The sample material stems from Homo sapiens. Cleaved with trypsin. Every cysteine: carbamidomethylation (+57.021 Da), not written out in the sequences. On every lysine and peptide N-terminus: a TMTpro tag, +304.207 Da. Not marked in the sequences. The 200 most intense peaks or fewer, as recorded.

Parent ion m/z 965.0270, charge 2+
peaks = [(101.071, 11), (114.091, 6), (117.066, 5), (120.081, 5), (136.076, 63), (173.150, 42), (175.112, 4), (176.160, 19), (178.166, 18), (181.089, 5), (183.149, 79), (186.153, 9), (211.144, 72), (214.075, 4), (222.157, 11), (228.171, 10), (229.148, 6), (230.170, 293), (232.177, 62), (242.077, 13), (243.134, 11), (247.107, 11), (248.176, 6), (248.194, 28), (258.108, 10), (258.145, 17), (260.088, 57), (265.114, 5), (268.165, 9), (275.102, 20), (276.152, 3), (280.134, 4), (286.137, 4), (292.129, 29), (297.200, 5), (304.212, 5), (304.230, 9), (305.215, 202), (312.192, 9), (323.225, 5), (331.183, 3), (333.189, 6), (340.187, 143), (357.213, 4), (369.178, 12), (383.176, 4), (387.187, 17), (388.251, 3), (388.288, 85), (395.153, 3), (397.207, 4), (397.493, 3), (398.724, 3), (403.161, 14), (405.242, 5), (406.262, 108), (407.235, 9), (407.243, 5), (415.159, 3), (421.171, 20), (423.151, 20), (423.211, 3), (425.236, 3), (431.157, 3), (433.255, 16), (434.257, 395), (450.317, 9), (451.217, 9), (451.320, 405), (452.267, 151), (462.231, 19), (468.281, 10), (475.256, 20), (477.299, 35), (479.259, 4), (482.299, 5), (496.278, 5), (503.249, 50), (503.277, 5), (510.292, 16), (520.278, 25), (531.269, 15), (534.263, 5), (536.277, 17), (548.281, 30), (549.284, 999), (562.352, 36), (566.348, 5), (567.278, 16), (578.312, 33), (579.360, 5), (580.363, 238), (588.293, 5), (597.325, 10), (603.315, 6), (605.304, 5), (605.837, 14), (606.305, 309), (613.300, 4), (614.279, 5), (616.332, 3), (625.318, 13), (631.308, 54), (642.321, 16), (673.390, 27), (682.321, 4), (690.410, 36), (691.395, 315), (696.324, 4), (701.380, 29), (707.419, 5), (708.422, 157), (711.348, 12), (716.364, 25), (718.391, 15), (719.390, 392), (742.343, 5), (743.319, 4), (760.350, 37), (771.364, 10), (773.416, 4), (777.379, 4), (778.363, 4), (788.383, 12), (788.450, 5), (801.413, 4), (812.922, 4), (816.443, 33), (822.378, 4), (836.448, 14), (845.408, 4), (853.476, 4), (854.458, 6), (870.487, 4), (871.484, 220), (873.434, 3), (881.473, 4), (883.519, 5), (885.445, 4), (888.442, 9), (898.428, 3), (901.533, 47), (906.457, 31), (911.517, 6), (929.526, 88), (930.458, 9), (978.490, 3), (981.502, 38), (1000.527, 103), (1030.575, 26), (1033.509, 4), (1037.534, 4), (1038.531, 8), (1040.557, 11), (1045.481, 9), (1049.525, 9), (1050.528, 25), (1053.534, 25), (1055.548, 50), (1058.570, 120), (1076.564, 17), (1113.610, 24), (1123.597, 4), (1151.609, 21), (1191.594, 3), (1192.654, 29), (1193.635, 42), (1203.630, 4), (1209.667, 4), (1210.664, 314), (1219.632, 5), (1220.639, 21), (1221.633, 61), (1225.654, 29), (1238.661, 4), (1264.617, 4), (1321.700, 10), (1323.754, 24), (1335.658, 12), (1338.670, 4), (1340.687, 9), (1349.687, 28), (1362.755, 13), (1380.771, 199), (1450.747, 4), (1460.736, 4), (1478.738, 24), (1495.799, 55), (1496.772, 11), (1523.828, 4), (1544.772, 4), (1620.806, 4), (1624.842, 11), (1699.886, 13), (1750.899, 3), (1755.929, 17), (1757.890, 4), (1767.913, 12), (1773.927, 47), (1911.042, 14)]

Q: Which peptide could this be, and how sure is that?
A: EN(+0.98)GLPLEYQEK
Estimated probability: 0.99
Alternative assignments: none

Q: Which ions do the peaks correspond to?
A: 451.32 -> y1 | 580.36 -> y2 | 708.42 -> y3 | 871.48 -> y4 | 1000.53 -> y5 | 1113.61 -> y6 | 1210.66 -> y7 | 605.84 -> y7²⁺ | 1323.75 -> y8 | 1380.77 -> y9 | 1495.80 -> y10 | 434.26 -> b1 | 549.28 -> b2 | 606.31 -> b3 | 719.39 -> b4 | 816.44 -> b5 | 929.53 -> b6 | 1058.57 -> b7 | 1221.63 -> b8 | 1349.69 -> b9 | 1478.74 -> b10 | 562.35 -> y2-H2O | 690.41 -> y3-H2O | 691.40 -> y3-NH3 | 853.48 -> y4-H2O | 854.46 -> y4-NH3 | 1192.65 -> y7-H2O | 1193.64 -> y7-NH3 | 597.33 -> y7-NH3²⁺ | 1362.76 -> y9-H2O | 531.27 -> b2-H2O | 588.29 -> b3-H2O | 701.38 -> b4-H2O | 911.52 -> b6-H2O | 1040.56 -> b7-H2O | 1203.63 -> b8-H2O | 1460.74 -> b10-H2O | 406.26 -> a1 | 578.31 -> a3 | 788.45 -> a5 | 901.53 -> a6 | 1030.58 -> a7 | 1321.70 -> a9 | 1450.75 -> a10 | 183.15 -> internal-LP-CO | 211.14 -> internal-LP | 243.13 -> internal-LE | 258.11 -> internal-QE | 268.17 -> internal-GLP | 286.14 -> internal-N(+0.98)GL | 292.13 -> internal-YQ | 340.19 -> internal-PLE | 403.16 -> internal-EYQ-H2O | 421.17 -> internal-EYQ | 503.25 -> internal-PLEY | 631.31 -> internal-PLEYQ | 760.35 -> internal-PLEYQE | 101.07 -> imm(Q) | 136.08 -> imm(Y) | 305.22 -> cleaved tag

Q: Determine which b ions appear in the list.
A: b1, b2, b3, b4, b5, b6, b7, b8, b9 and b10.

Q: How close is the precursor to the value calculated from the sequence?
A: The expected m/z is 965.0267, making the error +0.3 ppm.